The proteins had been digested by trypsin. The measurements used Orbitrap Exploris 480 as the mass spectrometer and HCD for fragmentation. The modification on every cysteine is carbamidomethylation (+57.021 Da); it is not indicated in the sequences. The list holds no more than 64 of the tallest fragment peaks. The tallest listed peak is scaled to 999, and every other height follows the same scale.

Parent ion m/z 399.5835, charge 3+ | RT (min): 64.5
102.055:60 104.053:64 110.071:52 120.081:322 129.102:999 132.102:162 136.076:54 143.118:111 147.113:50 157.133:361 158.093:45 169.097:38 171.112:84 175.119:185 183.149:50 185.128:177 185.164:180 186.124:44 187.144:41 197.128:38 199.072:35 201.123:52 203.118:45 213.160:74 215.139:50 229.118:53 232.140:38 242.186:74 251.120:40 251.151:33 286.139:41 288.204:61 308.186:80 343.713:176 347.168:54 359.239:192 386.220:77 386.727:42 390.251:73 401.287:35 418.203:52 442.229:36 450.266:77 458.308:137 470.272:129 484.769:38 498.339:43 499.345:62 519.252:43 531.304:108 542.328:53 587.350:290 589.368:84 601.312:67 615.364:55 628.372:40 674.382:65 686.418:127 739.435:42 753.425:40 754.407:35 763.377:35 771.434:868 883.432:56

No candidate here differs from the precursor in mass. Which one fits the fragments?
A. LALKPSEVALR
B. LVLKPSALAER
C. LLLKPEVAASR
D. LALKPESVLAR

A

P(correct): 99%
Fragment matches: 102.055 imm. E, 157.133 a2, 158.093 y1-NH3, 175.119 y1, 185.128 b2, 288.204 y2, 359.239 y3, 386.220 y7++, 442.229 internal KPSE, 450.266 y8++, 458.308 y4, 542.328 y10++, 587.350 y5, 674.382 y6, 739.435 b7, 753.425 y7-H2O, 754.407 y7-NH3, 771.434 y7